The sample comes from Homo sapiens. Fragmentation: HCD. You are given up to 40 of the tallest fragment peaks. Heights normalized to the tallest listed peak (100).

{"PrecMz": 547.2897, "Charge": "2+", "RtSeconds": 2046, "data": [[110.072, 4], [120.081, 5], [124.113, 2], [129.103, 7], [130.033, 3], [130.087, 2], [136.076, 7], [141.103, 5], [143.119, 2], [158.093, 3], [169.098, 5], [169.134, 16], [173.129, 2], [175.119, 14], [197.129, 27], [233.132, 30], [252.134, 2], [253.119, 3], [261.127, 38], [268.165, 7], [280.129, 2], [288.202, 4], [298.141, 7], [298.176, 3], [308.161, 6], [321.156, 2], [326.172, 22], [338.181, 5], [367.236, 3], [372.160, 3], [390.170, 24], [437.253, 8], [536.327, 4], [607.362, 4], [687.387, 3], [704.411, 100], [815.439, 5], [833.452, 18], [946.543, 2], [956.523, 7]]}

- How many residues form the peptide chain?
  9 amino acid residues.

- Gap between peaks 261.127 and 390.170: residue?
  For a gap of 129.043, the match is glutamate (E), with residue mass 129.043.

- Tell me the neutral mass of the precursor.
  Computed: 1092.565 Da. Method: (m/z − 1.00728) × 2.

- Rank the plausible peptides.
    M[+15.9949]LEPAVVYR (high, 99%)

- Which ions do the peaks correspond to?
  175.119,y1
338.181,y2
437.253,y3
536.327,y4
607.362,y5
704.411,y6
833.452,y7
946.543,y8
261.127,b2
390.170,b3
158.093,y1-NH3
321.156,y2-NH3
687.387,y6-NH3
815.439,y7-H2O
197.129,b2-CH4SO
326.172,b3-CH4SO
372.160,b3-H2O
233.132,a2
141.103,internal PA-CO
169.098,internal PA
268.165,internal PAV
280.129,internal EPA-H2O
298.141,internal EPA
367.236,internal PAVV
136.076,imm. Y

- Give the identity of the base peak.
  That peak, m/z 704.411, is y6: the last 6 residues (PAVVYR), charge 1+.